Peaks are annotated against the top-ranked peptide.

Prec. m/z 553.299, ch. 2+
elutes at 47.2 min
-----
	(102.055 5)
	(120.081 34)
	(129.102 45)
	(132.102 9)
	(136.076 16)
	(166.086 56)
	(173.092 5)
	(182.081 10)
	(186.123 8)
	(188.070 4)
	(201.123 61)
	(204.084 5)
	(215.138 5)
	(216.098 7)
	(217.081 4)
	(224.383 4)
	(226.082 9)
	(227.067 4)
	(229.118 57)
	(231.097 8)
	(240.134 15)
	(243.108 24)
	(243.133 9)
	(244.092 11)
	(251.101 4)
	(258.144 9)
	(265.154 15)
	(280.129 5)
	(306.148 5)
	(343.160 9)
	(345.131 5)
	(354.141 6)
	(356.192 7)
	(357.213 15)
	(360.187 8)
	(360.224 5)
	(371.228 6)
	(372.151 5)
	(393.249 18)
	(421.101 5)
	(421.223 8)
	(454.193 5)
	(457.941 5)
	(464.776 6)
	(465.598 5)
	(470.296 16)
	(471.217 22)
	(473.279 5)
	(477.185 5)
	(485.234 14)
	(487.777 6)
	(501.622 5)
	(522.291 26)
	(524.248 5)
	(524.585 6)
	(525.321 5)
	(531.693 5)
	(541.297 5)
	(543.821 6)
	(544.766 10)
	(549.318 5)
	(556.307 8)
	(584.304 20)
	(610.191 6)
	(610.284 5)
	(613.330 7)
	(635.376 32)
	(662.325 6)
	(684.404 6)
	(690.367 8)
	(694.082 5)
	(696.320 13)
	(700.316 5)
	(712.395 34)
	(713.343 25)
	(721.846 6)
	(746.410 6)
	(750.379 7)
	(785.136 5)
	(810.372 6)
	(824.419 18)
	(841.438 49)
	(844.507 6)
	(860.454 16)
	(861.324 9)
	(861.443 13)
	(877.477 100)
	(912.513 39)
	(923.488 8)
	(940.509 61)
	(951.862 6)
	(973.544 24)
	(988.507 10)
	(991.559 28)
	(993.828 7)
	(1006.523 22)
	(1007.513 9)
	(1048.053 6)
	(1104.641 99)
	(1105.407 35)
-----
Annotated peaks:
166.09: y1 +F
265.15: y2 +V
393.25: y3 +K
522.29: y4 +E
635.38: y5 +I
877.48: y7 +NQ
1006.52: y8 +E
229.12: b2 +VE
343.16: b3 +N
471.22: b4 +Q
584.30: b5 +I
713.34: b6 +E
841.44: b7 +K
421.22: b7++
940.51: b8 +V
746.41: y6-NH3
860.45: y7-NH3
988.51: y8-H2O
454.19: b4-NH3
696.32: b6-NH3
824.42: b7-NH3
923.49: b8-NH3
201.12: a2
556.31: a5
912.51: a8
215.14: int(IE-CO)
216.10: int(EN-CO)
226.08: int(EN-H2O)
240.13: int(EK-H2O)
243.11: int(NQ)
243.13: int(IE)
244.09: int(EN)
258.14: int(EK)
354.14: int(ENQ-H2O)
356.19: int(NQI)
357.21: int(EKV)
371.23: int(IEK)
372.15: int(ENQ)
470.30: int(IEKV)
485.23: int(ENQI)
102.06: imm(E)
120.08: imm(F)
Peptide matches:
- VENQIEKVF	98%
PTMs: none
Explained intensity: 60%
Bond coverage: 8 of 8
Measured neutral mass: 1104.583 Da
Order not fixed by the main ion series: none

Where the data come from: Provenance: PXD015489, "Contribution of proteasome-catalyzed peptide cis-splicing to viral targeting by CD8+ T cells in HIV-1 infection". The specimen is from Homo sapiens. Experimental condition: strain: C8166; material: T cell line cells; treatment: HIV-1 IIIB infection; extract: HLA class I-bound peptides (W6/32 immunoprecipitation). No digest: the peptides were measured without adding a protease. What were the spectra measured on? Orbitrap Fusion Lumos.